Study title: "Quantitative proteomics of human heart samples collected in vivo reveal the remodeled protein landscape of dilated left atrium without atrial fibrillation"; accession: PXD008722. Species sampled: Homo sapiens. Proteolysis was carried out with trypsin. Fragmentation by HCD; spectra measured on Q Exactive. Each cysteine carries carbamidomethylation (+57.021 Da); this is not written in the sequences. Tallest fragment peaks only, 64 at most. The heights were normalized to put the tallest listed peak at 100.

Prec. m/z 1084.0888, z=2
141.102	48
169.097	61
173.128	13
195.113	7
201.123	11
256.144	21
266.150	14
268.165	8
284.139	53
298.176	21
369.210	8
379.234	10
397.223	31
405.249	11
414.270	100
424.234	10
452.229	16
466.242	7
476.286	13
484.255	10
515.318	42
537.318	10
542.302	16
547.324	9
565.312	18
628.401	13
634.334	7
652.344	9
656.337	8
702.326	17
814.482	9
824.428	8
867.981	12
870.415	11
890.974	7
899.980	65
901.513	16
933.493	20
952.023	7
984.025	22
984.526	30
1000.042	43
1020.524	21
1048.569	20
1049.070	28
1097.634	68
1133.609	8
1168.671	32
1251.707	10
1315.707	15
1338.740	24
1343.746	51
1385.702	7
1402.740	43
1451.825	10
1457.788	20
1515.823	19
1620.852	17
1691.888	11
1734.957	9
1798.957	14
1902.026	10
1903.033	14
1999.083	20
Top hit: not identified
Precursor neutral mass: 2166.163 Da